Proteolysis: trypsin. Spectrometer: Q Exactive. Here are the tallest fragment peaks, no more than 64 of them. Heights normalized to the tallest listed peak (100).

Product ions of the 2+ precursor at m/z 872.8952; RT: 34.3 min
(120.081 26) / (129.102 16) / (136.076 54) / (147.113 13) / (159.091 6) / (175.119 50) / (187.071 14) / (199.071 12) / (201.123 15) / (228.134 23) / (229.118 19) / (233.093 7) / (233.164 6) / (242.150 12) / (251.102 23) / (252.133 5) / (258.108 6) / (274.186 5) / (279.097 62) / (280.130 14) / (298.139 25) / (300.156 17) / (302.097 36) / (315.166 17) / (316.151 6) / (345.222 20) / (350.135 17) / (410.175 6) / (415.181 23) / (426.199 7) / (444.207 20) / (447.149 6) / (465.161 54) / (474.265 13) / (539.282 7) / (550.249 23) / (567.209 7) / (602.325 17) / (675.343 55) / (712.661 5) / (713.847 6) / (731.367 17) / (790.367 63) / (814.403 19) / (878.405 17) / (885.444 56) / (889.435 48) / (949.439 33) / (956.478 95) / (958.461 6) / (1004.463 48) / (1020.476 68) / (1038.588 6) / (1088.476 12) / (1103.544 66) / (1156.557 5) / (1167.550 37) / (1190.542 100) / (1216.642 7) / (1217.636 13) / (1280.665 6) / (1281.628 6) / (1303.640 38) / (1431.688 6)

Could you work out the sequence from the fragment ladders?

With m/z 872.8952 and charge 2+, the precursor has a neutral mass of 1743.776 Da.

y-ion series, C-terminus onward, starting at 19.018 (water plus a proton):
y1 175.119: +156.101 = R
y2 274.186: +99.067 = V
y3 345.222: +71.036 = A
y4 474.265: +129.043 = E
y5 602.325: +128.060 = Q
y6 731.367: +129.042 = E
y7 878.405: +147.038 = M(+15.99)
y8 949.439: +71.034 = A
y9 1020.476: +71.037 = A
y10 1167.550: +147.074 = F
Taking the last y ion from MH+ leaves 577.23 = residues not identified by this step

From a start of one proton (1.007), the b ions read from the N-terminal end:
b2 279.097: +278.090 = a gap that could be D + Y, or F + M, or M + M(+15.99)
b3 350.135: +71.038 = A
b4 465.161: +115.026 = D

From b 465.161, y 1167.550 and the neutral mass: 113.08 = L/I

Putting the steps together: (278.090 Da)ADLFAAM(+15.99)EQEAVR. This is not a full sequence. Leu and Ile weigh the same, so both are written L.

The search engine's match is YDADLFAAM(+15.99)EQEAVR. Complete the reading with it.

- YD: calculated 278.090, observed 278.090
The peptide's calculated mass is 1743.777 Da.

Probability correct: 99%
Peak assignments: 120.081: immonium F | 136.076: immonium Y | 175.119: y1+ | 251.102: a2+ | 274.186: y2+ | 279.097: b2+ | 300.156: internal-ADL | 302.097: internal-DAD | 345.222: y3+ | 350.135: b3+ | 415.181: internal-DADL | 447.149: b4-H2O+ | 465.161: b4+ | 474.265: y4+ | 602.325: y5+ | 731.367: y6+ | 814.403: y7-CH4SO+ | 878.405: y7+ | 885.444: y8-CH4SO+ | 949.439: y8+ | 956.478: y9-CH4SO+ | 1020.476: y9+ | 1103.544: y10-CH4SO+ | 1167.550: y10+